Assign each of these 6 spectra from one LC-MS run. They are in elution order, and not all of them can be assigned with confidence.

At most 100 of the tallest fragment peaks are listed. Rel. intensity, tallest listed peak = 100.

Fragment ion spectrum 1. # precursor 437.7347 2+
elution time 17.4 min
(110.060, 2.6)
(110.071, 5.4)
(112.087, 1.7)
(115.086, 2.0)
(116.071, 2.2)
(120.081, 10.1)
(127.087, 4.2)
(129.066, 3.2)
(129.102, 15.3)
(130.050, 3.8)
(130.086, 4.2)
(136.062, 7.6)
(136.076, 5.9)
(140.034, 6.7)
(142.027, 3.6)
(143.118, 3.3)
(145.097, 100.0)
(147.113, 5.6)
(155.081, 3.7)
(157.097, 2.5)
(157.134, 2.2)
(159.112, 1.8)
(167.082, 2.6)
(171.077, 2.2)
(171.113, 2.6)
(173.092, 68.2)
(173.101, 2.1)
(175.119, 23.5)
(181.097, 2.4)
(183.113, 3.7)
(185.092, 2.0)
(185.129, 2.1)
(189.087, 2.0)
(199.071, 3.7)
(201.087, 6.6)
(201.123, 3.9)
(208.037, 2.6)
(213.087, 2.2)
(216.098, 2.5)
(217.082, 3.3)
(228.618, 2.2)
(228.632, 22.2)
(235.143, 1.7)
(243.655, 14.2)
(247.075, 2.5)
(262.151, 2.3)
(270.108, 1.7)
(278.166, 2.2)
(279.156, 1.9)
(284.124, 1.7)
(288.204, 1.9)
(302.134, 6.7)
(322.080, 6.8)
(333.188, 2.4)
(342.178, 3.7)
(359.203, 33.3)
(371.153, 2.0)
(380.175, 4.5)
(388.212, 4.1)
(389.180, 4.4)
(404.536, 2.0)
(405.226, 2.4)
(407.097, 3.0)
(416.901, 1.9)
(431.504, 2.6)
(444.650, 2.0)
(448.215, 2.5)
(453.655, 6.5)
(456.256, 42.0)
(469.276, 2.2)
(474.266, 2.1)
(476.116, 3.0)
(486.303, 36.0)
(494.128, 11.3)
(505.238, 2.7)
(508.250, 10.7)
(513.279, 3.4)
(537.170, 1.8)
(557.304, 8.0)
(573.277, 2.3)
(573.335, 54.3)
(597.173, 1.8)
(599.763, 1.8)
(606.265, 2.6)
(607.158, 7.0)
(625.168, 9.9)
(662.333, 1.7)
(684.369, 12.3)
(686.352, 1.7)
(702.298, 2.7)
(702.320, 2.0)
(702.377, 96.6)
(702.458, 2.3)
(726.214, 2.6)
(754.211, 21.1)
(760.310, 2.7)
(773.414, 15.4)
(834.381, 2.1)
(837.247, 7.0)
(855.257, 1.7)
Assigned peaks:
175.119,y1
288.204,y2
486.303,y4
243.655,y4^2+
573.335,y5
702.377,y6
773.414,y7
173.092,b2
302.134,b3
469.276,y4-NH3
235.143,y4-NH3^2+
278.166,y5-H2O^2+
684.369,y6-H2O
155.081,b2-H2O
284.124,b3-H2O
371.153,b4-H2O
145.097,a2
157.097,internal-SP-CO
167.082,internal-SP-H2O
185.092,internal-SP
189.087,internal-ES-CO
199.071,internal-ES-H2O
201.087,internal-AE
217.082,internal-ES
112.087,immonium R-NH3
Rank 1: TAESPTIR
Estimated probability: 0.90
Precursor mass error: -0.9 ppm
Share of listed intensity explained: 55%
Bond coverage: 6 of 7
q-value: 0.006
Measured neutral mass: 873.455 Da
Stretches of unproven order: P5-T6

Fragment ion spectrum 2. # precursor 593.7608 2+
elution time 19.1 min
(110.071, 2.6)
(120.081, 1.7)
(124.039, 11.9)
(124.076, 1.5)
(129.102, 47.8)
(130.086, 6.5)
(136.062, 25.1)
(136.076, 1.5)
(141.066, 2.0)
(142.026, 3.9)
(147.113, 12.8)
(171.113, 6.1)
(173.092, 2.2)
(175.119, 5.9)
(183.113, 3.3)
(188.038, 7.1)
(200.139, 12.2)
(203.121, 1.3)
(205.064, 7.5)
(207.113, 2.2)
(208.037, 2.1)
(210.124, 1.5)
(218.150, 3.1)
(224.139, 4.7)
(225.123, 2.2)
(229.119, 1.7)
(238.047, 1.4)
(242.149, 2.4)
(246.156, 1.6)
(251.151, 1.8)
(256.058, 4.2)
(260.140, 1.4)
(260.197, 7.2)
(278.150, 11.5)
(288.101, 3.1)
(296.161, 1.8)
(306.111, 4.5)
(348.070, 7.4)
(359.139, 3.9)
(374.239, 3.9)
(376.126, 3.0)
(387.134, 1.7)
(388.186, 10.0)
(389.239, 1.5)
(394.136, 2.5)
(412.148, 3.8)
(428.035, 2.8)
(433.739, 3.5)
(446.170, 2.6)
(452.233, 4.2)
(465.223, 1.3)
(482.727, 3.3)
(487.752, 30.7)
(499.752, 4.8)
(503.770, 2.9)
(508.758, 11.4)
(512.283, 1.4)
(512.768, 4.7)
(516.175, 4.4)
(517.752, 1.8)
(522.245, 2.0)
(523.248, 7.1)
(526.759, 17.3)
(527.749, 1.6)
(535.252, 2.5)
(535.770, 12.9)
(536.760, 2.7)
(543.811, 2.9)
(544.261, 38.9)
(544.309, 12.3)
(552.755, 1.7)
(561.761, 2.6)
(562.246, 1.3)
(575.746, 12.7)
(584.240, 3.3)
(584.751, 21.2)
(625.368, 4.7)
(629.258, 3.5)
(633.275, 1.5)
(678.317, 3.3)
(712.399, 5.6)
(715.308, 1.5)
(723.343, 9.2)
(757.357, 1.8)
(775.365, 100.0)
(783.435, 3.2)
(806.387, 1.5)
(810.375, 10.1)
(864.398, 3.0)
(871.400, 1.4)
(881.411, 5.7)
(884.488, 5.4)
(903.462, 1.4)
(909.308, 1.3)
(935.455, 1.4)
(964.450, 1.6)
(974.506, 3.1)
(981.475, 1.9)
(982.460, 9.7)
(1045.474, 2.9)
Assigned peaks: no ion series assigned
Rank 1: no reliable match
Measured neutral mass: 1185.507 Da

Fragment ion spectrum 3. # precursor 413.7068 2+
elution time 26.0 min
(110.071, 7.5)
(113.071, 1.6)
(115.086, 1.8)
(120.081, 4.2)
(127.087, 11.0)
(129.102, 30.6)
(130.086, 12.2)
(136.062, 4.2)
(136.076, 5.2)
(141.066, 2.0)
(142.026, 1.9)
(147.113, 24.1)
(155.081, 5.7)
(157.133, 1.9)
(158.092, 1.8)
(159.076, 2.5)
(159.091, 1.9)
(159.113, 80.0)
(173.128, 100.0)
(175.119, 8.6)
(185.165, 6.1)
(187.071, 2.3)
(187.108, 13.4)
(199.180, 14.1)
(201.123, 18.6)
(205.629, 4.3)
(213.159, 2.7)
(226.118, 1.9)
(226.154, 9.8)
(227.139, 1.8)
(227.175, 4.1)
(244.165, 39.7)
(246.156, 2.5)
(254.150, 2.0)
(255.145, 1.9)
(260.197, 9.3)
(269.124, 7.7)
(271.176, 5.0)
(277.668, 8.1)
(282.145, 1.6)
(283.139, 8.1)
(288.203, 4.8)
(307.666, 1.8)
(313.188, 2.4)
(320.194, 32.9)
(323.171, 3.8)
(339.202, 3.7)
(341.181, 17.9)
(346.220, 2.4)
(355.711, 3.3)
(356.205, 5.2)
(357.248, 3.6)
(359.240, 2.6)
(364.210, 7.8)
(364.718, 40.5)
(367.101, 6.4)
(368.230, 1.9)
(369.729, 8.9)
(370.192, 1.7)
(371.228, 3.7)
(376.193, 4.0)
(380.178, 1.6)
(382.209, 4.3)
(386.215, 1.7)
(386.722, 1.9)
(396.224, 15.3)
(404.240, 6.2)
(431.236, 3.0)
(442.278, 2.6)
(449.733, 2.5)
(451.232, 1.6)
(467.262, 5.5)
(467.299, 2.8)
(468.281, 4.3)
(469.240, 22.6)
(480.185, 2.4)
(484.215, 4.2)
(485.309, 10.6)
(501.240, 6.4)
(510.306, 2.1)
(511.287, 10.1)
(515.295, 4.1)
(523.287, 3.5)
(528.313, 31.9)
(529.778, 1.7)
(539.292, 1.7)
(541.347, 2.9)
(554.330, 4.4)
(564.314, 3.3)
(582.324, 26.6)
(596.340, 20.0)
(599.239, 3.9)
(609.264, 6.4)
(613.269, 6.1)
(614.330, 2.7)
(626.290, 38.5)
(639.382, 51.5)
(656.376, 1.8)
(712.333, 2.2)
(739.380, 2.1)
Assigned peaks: no ion series assigned
Rank 1: unassigned
Measured neutral mass: 825.399 Da

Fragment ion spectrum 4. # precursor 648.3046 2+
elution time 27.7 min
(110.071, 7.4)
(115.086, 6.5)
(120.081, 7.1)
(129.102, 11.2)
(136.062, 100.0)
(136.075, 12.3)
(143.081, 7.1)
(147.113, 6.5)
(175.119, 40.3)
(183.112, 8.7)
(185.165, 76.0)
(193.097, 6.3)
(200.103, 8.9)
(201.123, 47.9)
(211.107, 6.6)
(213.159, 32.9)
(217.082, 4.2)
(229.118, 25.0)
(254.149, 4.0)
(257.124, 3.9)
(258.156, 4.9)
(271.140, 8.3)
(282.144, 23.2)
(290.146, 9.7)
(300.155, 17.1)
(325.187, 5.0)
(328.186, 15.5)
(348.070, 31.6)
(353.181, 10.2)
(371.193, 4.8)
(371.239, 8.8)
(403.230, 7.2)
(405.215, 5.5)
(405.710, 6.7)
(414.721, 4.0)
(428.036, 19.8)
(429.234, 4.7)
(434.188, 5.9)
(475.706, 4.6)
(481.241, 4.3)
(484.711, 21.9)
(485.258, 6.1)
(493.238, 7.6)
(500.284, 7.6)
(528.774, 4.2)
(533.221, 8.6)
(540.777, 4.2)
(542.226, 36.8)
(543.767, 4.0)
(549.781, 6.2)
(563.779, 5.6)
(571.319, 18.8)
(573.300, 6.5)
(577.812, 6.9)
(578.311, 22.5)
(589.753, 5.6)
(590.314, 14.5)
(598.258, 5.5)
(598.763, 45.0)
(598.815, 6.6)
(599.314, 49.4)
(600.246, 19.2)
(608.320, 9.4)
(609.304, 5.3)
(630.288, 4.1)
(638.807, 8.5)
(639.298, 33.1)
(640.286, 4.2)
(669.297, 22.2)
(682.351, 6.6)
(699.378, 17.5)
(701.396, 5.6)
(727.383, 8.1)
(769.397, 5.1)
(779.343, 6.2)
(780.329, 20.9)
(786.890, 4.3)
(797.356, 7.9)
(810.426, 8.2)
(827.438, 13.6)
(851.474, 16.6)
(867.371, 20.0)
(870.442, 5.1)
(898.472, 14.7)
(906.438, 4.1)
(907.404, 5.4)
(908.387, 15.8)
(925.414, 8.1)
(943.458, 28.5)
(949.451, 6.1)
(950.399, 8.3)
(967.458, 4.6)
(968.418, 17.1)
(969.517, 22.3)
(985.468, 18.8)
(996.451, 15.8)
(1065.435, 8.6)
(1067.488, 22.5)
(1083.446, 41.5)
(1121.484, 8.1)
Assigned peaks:
175.119,y1
598.258,y4
669.297,y5
797.356,y6
925.414,y7
996.451,y8
1067.488,y9
229.118,b2
300.155,b3
371.193,b4
1121.484,b10
258.156,y2-H3PO4
371.239,y3-H3PO4
500.284,y4-H3PO4
571.319,y5-H3PO4
699.378,y6-H3PO4
779.343,y6-H2O
780.329,y6-NH3
827.438,y7-H3PO4
907.404,y7-H2O
908.387,y7-NH3
898.472,y8-H3PO4
969.517,y9-H3PO4
485.258,y9-H3PO4^2+
211.107,b2-H2O
282.144,b3-H2O
353.181,b4-H2O
481.241,b5-H2O
609.304,b6-H2O
201.123,a2
599.314,precursor-H3PO4^2+
639.298,precursor-H2O^2+
271.140,internal-AAQ
Rank 1: EVAAQQAELT[+79.9663]R
Estimated probability: 0.99
Precursor mass error: +2.2 ppm
Share of listed intensity explained: 37%
Bond coverage: 7 of 10
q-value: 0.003
Measured neutral mass: 1294.595 Da
Stretches of unproven order: E1-V2, E8-T10

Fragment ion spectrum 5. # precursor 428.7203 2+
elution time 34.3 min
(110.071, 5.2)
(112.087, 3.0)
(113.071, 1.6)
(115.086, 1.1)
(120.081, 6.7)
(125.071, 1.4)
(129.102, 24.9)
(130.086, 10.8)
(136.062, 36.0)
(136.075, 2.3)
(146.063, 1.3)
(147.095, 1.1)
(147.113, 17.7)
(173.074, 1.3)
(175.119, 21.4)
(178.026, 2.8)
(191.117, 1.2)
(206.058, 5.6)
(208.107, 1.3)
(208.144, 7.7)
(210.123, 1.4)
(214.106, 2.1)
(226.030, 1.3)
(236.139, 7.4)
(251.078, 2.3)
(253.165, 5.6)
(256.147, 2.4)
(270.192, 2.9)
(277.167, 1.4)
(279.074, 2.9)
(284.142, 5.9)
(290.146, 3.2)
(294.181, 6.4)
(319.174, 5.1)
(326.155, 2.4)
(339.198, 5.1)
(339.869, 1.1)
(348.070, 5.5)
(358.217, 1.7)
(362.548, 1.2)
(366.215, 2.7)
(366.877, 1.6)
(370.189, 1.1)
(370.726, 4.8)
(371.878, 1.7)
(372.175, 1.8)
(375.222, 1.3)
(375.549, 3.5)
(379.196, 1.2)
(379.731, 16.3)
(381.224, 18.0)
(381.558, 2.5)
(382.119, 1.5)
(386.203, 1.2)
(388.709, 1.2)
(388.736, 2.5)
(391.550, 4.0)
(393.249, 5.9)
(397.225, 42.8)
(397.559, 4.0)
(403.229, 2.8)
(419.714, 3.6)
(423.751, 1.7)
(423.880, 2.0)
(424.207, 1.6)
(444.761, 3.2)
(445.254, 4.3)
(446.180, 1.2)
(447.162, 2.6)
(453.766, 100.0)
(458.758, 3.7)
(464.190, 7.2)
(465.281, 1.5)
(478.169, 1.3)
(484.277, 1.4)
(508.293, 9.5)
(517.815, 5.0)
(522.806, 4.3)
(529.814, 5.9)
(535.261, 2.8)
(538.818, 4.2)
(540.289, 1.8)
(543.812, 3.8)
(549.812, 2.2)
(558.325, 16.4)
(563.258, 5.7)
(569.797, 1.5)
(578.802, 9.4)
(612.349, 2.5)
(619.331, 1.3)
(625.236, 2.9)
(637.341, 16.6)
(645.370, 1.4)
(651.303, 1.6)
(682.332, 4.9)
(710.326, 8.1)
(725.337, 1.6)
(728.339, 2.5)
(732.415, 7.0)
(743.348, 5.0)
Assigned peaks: no ion series assigned
Rank 1: unassigned
Measured neutral mass: 855.426 Da

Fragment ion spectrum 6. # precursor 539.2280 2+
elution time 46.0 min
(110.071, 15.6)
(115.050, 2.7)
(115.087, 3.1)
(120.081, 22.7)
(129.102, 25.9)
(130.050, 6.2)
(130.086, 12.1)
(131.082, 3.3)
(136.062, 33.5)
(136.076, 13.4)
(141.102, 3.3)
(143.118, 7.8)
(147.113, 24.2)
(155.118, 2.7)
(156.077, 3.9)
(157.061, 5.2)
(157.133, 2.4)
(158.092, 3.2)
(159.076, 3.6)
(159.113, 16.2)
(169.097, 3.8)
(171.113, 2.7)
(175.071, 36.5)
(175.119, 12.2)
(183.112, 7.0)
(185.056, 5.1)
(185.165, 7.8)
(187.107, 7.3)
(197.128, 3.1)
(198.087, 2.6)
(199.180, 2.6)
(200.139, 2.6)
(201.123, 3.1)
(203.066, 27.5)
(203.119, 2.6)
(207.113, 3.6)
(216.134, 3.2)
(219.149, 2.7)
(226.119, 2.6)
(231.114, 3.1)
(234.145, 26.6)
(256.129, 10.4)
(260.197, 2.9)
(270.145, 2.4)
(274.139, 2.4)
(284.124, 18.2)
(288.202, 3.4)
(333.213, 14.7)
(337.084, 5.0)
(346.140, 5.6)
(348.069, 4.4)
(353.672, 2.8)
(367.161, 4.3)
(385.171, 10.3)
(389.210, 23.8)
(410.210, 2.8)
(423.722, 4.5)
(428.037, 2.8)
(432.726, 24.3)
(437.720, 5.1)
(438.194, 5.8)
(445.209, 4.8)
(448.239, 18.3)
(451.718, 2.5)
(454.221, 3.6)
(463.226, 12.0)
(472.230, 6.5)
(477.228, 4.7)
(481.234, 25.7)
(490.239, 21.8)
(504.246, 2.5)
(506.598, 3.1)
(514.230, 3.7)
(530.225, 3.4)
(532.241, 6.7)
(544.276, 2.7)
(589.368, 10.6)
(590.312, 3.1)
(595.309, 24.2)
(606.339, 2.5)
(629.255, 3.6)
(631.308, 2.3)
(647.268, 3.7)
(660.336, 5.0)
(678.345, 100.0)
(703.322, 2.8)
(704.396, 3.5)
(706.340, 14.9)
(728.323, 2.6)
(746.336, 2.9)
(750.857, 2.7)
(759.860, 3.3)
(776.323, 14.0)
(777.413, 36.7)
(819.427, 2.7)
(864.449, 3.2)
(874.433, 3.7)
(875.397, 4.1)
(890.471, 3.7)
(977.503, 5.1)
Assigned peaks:
147.113,y1
234.145,y2
333.213,y3
448.239,y4
595.309,y5
776.323,y6
875.397,y7
438.194,y7^2+
203.066,b2
129.102,y1-H2O
130.086,y1-NH3
216.134,y2-H2O
678.345,y6-H3PO4
777.413,y7-H3PO4
389.210,y7-H3PO4^2+
864.449,y8-H3PO4
432.726,y8-H3PO4^2+
185.056,b2-H2O
284.124,b3-H2O
385.171,b4-H3PO4
532.241,b5-H3PO4
647.268,b6-H3PO4
746.336,b7-H3PO4
175.071,a2
274.139,a3
490.239,precursor-H3PO4^2+
530.225,precursor-H2O^2+
159.113,internal-SV-CO
169.097,internal-SV-H2O
187.107,internal-SV
120.081,immonium F
Rank 1: DSVT[+79.9663]FDVSK
Estimated probability: 0.99
Precursor mass error: -1.2 ppm
Share of listed intensity explained: 60%
Bond coverage: 7 of 8
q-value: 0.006
Measured neutral mass: 1076.441 Da
Stretches of unproven order: D1-S2

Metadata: The sample analysed here came from Pseudomonas aeruginosa PAO1. Sample details: strain: PAO1; genotype: overexpression of pfkA-pfkB-pfpC (KKP) from pHERD20T; treatment: L-arabinose induction; medium: LB with ampicillin. The enzyme used for digestion was trypsin. The peptide ions were fragmented by HCD; the mass spectrometer was Q Exactive HF.